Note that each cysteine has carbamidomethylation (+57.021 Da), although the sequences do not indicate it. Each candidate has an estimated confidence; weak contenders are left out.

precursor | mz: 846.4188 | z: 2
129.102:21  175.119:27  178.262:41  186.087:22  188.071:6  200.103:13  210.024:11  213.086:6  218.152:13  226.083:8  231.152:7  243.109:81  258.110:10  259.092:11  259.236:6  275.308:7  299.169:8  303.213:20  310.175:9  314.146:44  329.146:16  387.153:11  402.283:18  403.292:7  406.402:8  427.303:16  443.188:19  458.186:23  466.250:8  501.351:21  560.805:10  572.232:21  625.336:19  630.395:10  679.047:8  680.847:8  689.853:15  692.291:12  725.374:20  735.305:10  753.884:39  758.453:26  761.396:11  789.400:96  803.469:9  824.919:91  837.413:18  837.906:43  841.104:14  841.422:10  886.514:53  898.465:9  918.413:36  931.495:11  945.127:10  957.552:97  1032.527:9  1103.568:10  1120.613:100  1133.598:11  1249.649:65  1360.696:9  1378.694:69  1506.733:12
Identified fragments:
  175.119 y1 +R
  303.213 y2 +K
  402.283 y3 +V
  501.351 y4 +V
  630.395 y5 +E
  758.453 y6 +Q
  886.514 y7 +Q
  957.552 y8 +A
  1120.613 y9 +Y
  560.805 y9^2
  1249.649 y10 +E
  625.336 y10^2
  1378.694 y11 +E
  689.853 y11^2
  725.374 y12^2 +A
  753.884 y13^2 +G
  789.400 y14^2 +A
  186.087 b2 +[+43.0058]-AA
  243.109 b3 +G
  314.146 b4 +A
  443.188 b5 +E
  572.232 b6 +E
  735.305 b7 +Y
  1360.696 y11-H2O
  680.847 y11-H2O^2
  837.413 p-H2O^2
  837.906 p-NH3^2
  200.103 int AQ
  258.110 int QE
  259.092 int EE
  329.146 int AGAE
  387.153 int GAEE
Best candidate: [+43.0058]-AAGAEEYAQQEVVKR, probability 90%
Modified residues: carbamylation on the N-terminus | Monoisotopic mass: 1690.8275 Da | Error: -2.6 ppm | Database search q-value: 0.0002 | Residues whose order the peaks leave open: none

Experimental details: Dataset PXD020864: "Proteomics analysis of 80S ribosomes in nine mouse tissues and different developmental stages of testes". Sample species: Mus musculus. Protease: trypsin. Instrument: Orbitrap Fusion Lumos, HCD.